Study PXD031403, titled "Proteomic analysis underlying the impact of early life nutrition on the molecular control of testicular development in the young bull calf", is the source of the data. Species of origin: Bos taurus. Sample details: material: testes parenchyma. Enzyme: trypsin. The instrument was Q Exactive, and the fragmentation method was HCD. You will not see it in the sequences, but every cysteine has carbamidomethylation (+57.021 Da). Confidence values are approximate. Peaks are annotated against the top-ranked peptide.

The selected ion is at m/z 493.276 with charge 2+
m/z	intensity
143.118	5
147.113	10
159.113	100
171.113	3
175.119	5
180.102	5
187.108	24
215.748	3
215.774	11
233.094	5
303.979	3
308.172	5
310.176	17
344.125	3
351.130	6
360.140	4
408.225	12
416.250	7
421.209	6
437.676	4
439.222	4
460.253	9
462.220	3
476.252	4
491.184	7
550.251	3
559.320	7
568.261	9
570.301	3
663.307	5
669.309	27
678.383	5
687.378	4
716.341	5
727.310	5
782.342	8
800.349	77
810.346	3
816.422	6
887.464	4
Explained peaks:
| m/z | ion |
|---|---|
| 143.118 | a2+ |
| 147.113 | y1+ |
| 171.113 | b2+ |
| 308.172 | b3+ |
| 408.225 | y7++ |
| 416.250 | y4+ |
| 570.301 | b5+ |
| 678.383 | y6+ |
Match: GLHYVPATK [90%]
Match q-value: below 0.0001 | Taxon: Bos taurus | Residues whose order the peaks leave open: G1-L2, Y4-V5, P6-T8
Probable co-eluting peptide: SVMTEEYK (2+, m/z 493.73): b2+ 187.108, y2+ 310.176, y3+ 439.222, y4+ 568.261, y5+ 669.309, y6+ 800.349